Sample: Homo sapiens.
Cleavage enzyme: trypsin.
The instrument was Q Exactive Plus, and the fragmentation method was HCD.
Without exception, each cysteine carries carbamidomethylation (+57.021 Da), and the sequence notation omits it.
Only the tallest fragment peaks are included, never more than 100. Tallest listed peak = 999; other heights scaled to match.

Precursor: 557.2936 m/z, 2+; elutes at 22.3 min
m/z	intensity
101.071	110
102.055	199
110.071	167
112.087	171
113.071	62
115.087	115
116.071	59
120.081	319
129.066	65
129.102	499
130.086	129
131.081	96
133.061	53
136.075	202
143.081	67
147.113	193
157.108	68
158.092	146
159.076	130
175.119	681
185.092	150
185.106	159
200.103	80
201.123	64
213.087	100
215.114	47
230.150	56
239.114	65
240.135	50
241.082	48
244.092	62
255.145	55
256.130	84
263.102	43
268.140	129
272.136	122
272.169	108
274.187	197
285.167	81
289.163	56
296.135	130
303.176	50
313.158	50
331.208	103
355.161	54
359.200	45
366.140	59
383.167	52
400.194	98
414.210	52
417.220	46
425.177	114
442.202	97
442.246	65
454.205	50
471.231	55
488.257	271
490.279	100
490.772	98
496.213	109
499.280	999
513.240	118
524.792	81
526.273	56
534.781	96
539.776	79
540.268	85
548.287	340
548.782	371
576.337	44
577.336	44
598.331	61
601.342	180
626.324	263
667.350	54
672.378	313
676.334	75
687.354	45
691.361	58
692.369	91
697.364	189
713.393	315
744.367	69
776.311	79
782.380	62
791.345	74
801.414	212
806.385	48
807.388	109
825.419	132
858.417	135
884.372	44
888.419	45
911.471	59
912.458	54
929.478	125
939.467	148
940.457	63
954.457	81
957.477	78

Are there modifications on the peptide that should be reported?
Yes (formylation on the N-terminus).

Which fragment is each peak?
y1 175.119 | y2 289.163 | y3 417.220 | y4 488.257 | y5 601.342 | y6 672.378 | y7 801.414 | y8 929.478 | b1 185.106 | b2 313.158 | b3 442.202 | b4 513.240 | b5 626.324 | b6 697.364 | b7 825.419 | b8 939.467 | y1-17 158.092 | y2-17 272.136 | y3-17 400.194 | y4-17 471.231 | y8-18 911.471 | y8-17 912.458 | b2-17 296.135 | b3-17 425.177 | b4-17 496.213 | a1 157.108 | a2 285.167 | a3 414.210 | a5 598.331 | p-18^2 548.287 | p-17^2 548.782 | Imm-Q 101.071 | Imm-E 102.055 | Imm-R-17 112.087

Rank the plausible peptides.
[Formyl]-RQEAIAQNR [90%]

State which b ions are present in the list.
b1, b2, b3, b4, b5, b6, b7 and b8.

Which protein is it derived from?
Pre-mRNA-processing-splicing factor 8 (PRPF8, Q6P2Q9), residues 1393 to 1401.

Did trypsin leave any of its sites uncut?
Missed cleavage count: 1; located after R1.

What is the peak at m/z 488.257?
The peak at m/z 488.257 is the ion y4, which here means the last 4 residues (AQNR), charge 1+.